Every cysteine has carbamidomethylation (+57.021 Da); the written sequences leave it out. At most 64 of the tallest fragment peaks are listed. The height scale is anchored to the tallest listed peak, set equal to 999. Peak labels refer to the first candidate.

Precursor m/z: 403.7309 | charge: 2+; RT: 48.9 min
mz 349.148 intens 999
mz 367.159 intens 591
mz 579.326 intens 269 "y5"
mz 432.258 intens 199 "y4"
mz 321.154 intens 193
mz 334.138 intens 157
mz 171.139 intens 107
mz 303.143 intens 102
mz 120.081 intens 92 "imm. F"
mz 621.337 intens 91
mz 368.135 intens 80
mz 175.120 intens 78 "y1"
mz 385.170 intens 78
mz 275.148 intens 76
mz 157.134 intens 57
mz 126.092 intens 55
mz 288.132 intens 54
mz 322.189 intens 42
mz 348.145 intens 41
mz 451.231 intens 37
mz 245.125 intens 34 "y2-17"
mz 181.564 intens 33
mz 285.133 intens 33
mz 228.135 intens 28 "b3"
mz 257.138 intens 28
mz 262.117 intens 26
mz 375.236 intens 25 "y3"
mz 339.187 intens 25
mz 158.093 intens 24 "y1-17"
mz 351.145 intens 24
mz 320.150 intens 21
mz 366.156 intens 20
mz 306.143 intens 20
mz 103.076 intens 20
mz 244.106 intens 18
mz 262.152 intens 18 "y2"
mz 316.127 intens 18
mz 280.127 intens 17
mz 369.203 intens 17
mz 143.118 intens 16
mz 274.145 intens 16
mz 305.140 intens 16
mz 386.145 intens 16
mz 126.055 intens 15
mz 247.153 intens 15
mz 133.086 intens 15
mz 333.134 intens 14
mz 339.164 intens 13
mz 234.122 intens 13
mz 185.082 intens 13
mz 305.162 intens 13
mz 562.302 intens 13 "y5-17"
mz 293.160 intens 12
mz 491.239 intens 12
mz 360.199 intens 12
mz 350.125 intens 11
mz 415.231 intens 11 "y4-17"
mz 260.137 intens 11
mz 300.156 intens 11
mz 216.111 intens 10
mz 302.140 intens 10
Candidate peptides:
1) GGIFGLSR (0.99)
Elemental formula: C36H59N11O10
Calculated monoisotopic mass: 805.4446 Da
Error: +3.2 ppm
Backbone bonds with an ion: 5 of 7
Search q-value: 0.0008
Source protein: Mitochondrial inner membrane m-AAA protease component YTA12 (YTA12, P40341)
Neutral mass: 805.447 Da
Order not shown by the fragments: G1-I3

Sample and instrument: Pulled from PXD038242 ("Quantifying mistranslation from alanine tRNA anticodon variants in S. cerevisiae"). Sample from Saccharomyces cerevisiae. Sample details: material: cells; medium: medium lacking leucine and uracil. Peptides were produced with trypsin as the protease. MS/MS on Orbitrap Eclipse, fragmentation by HCD.